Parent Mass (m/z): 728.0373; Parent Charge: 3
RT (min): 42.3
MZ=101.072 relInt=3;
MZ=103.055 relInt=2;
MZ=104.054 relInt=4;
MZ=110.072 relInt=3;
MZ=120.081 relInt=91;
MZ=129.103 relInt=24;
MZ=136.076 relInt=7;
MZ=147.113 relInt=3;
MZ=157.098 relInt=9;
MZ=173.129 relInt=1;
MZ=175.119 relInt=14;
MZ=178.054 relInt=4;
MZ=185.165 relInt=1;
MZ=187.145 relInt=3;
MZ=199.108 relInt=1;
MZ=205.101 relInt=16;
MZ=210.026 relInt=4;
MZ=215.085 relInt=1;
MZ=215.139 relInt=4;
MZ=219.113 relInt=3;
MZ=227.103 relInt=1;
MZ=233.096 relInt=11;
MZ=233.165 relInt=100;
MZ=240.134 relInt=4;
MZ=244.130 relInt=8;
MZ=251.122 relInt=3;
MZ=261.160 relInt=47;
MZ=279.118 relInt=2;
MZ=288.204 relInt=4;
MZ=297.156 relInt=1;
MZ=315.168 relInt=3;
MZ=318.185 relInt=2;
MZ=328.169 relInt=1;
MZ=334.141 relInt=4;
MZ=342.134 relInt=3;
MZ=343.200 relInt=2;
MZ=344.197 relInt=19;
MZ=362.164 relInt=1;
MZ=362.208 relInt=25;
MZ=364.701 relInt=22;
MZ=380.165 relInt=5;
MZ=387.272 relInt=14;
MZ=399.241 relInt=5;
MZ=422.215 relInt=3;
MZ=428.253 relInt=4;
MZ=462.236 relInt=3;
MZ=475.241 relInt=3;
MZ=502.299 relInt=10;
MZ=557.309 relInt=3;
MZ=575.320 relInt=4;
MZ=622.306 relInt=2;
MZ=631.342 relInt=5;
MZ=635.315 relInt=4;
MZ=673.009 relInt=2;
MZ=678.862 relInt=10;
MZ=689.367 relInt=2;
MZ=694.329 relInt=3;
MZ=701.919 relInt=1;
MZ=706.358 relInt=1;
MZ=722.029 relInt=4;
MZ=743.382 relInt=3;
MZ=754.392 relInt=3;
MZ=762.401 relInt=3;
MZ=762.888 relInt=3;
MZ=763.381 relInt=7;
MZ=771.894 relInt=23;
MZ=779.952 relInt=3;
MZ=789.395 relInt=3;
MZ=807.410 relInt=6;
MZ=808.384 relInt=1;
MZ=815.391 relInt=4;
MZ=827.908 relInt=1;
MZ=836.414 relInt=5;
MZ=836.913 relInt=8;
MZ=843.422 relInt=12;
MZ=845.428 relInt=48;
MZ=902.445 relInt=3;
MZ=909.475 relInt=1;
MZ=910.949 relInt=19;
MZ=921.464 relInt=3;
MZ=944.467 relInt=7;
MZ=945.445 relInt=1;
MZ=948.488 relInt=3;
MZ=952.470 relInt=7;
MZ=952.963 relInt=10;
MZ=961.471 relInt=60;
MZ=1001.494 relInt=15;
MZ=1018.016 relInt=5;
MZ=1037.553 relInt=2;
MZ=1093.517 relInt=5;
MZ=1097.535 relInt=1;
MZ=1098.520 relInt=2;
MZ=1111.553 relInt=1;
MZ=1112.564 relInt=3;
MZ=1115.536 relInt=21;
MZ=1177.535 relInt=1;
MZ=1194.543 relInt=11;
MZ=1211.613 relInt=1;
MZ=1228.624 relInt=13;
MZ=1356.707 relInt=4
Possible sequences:
#1 FLTMFGEKLNGTDPEDVIR | 99%
Modifications: none
Formula: C97H152N24O31S
Backbone bonds with an ion: 18 of 18
Stretches of unproven order: none
Matched peaks: 104.054 [M immonium]; 120.081 [F immonium]; 175.119 [y1]; 187.145 [LT-CO internal]; 199.108 [PE-CO internal]; 205.101 [TM-CO internal]; 215.085 [TM-H2O internal]; 215.139 [LT internal]; 227.103 [PE internal]; 233.096 [TM internal]; 233.165 [a2]; 251.122 [MF-CO internal]; 261.160 [b2]; 279.118 [MF internal]; 288.204 [y2]; 297.156 [GEK-H2O internal]; 315.168 [GEK internal]; 334.141 [FGE internal]; 344.197 [b3-H2O]; 362.208 [b3]; 364.701 [y6++]; 380.165 [TMF internal]; 387.272 [y3]; 422.215 [y7++]; 428.253 [GEKL internal]; 462.236 [FGEK internal]; 475.241 [b4-H2O]; 502.299 [y4]; 622.306 [b5-H2O]; 631.342 [y5]; 678.862 [y12++]; 722.029 [precursor-H2O+++]; 743.382 [y13++]; 762.888 [y14-H2O++]; 763.381 [y14-NH3++]; 771.894 [y14++]; 836.913 [y15-NH3++]; 843.422 [y7]; 845.428 [y15++]; 910.949 [y16++]; 944.467 [y8]; 952.470 [y17-H2O++]; 952.963 [y17-NH3++]; 961.471 [y17++]; 1001.494 [y9]; 1018.016 [y18++]; 1115.536 [y10]; 1228.624 [y11]; 1356.707 [y12]

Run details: Organism of origin: Homo sapiens. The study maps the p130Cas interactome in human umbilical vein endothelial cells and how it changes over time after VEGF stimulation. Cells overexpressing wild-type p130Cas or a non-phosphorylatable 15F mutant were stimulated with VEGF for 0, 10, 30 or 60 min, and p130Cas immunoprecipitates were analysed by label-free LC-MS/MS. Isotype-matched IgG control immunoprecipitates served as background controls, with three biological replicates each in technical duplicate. Experimental condition: strain: HUVEC; material: endothelial cell lysate immunoprecipitate; treatment: VEGF; time: 30 min; extract: control IP (mouse IgG); method: nanoLC-MS/MS Q Exactive, label-free DDA. Tandem mass spectra were obtained by HCD.